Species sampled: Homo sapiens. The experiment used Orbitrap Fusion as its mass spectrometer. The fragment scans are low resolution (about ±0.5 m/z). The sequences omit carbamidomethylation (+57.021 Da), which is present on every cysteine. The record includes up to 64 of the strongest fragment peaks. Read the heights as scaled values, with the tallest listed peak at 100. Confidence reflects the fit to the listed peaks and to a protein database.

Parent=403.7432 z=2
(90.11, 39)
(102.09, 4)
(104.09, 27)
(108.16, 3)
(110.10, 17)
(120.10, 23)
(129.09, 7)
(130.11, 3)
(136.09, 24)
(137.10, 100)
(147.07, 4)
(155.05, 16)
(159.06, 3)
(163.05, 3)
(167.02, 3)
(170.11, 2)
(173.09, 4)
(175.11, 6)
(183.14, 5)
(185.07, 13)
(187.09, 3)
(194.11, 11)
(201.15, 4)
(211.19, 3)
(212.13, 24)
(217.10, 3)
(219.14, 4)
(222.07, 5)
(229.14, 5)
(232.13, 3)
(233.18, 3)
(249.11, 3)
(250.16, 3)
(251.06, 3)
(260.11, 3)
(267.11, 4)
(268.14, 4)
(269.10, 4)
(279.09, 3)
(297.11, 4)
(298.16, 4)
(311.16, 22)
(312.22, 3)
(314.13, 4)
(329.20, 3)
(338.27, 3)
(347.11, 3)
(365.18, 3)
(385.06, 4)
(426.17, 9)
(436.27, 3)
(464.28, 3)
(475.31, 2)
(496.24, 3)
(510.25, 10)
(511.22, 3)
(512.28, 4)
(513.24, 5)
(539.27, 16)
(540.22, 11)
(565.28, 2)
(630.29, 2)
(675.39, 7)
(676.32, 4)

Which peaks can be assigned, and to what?
137.10 y1-18
155.05 y1
194.11 y2-18
212.13 y2
250.16 b2-18
251.06 b2-17
268.14 b2
311.16 y3
426.17 y4
496.24 b4
539.27 y5
675.39 y6

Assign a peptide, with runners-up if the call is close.
MK(+8.01)LDVGK(+8.01) (firm)

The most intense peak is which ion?
The signal at m/z 137.10 corresponds to y1-18, namely the last residue (K), charge 1+ after loss of water.

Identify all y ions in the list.
y1, y2, y3, y4, y5 and y6.